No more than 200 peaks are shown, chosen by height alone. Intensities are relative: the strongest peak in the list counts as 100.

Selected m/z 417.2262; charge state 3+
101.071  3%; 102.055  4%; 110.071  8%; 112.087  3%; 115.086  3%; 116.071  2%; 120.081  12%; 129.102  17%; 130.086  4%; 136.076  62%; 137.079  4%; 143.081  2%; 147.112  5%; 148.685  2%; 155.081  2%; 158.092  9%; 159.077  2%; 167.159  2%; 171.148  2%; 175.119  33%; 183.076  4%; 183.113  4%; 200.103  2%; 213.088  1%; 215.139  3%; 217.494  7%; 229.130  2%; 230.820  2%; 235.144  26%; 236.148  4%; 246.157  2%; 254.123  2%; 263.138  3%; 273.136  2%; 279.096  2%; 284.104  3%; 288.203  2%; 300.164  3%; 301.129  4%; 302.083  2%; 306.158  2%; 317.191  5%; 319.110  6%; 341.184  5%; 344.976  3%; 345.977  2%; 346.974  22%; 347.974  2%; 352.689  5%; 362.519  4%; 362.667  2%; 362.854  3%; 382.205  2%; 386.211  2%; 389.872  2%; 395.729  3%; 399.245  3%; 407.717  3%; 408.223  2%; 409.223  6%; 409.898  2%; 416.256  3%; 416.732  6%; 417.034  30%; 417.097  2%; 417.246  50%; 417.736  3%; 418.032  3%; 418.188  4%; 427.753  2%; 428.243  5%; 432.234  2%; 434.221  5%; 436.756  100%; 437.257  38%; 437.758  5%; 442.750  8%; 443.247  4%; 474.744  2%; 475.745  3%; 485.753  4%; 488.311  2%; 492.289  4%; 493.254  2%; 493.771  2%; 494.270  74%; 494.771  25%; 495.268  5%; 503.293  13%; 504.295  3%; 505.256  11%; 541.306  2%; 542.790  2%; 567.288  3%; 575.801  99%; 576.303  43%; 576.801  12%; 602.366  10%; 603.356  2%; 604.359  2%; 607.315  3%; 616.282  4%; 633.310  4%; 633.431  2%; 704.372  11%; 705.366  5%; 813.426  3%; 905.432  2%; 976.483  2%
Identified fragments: 175.119 [y1 +R]; 246.157 [y2 +A]; 317.191 [y3 +A]; 503.293 [y5 +SV]; 602.366 [y6 +V]; 436.756 [y8^2 +NR]; 494.270 [y9^2 +D]; 575.801 [y10^2 +Y]; 263.138 [b2 +VY]; 158.092 [y1-NH3]; 229.130 [y2-NH3]; 300.164 [y3-NH3]; 427.753 [y8-H2O^2]; 428.243 [y8-NH3^2]; 485.753 [y9-NH3^2]; 567.288 [y10-NH3^2]; 235.144 [a2]; 115.086 [int. AA-CO]; 143.081 [int. AA]; 279.096 [int. YD]; 112.087 [imm(R-NH3)]; 136.076 [imm(Y)]; 137.079 [imm(Y) M+1]; 236.148 [a2 M+1]; 437.257 [y8^2 M+1]; 437.758 [y8^2 M+2]; 494.771 [y9^2 M+1]; 495.268 [y9^2 M+2]; 504.295 [y5 M+1]; 576.303 [y10^2 M+1]; 576.801 [y10^2 M+2]
Peptide: VYDNRVSVAAR, 99%
PTMs: none | Chemical formula: C53H88N18O17 | Precursor error: -0.6 ppm | Explained intensity: 62% | Bonds covered: 8 of 10 | Neutral mass: 1248.657 Da

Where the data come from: Biological source: Mus musculus. Conditions of this sample: strain: NRAS-mutated mouse melanoma cells; material: cultured melanoma cells; medium: HAM F-12 with 10% fetal bovine serum; extract: anti-ARAF immunoprecipitation, on-bead tryptic digest. Proteins were subjected to digestion with trypsin. MS instrument: Q Exactive HF-X | fragmentation: HCD.